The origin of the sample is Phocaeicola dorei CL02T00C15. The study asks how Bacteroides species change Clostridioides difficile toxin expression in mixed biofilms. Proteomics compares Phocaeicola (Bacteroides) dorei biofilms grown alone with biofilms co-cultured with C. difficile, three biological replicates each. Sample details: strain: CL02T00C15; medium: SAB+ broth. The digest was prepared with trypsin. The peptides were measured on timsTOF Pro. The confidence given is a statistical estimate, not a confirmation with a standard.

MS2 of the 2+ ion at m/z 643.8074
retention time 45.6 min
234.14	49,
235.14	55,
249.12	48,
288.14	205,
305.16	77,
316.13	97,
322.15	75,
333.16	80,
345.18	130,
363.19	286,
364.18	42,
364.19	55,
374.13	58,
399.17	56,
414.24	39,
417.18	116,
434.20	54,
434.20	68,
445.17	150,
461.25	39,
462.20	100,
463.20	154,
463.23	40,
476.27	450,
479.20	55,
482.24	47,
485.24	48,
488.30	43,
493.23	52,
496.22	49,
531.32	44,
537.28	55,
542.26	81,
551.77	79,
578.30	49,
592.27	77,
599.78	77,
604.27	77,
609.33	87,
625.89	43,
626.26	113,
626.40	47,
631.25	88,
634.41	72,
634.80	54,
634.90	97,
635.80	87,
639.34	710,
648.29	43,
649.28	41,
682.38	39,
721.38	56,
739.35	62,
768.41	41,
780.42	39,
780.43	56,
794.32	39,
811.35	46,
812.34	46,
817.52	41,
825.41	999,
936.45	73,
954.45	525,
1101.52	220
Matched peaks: 234.14 y2; 363.19 y3; 476.27 y4; 639.34 y5; 825.41 y6; 954.45 y7; 1101.52 y8; 333.16 b3; 462.20 b4; 811.35 b6; 345.18 y3-H2O; 936.45 y7-H2O; 542.26 y8-H2O++; 599.78 y9-NH3++; 316.13 b3-NH3; 445.17 b4-NH3; 631.25 b5-NH3; 794.32 b6-NH3; 305.16 a3; 434.20 a4; 634.80 prec-H2O++; 463.20 internal FEW; 463.23 internal WYI; 493.23 internal YIES; 592.27 internal EWYI; 626.26 internal FEWY
Hits: {"ANFEWYIESK": "99%"}
PTMs: none | Error: +1.8 ppm | Bond coverage: 7 of 9